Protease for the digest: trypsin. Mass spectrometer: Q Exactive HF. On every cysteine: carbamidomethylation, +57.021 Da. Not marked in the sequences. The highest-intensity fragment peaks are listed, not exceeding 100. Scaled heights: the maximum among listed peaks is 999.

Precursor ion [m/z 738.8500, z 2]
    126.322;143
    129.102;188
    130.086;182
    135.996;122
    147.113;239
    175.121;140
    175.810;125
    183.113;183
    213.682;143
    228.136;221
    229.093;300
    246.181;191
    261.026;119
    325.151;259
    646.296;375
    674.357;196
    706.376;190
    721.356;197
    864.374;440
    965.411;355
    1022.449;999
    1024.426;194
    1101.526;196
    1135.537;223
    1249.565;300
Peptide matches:
1) LNGGLGTSMGCQGPK (prob. 0.99)
Mods: only the fixed ones
Formula: C59H101N19O21S2
Calculated mass: 1475.6861 Da
Precursor mass error: -0.4 ppm
Order taken from the database: L1-N2, S8-M9, G10-P14
Assigned peaks:
  129.102 y1-H2O
  130.086 y1-NH3
  147.113 y1
  228.136 b2
  229.093 internal NGG
  325.151 b4-NH3
  646.296 y6
  864.374 y8
  965.411 y9
  1022.449 y10
  1135.537 y11
  1249.565 y13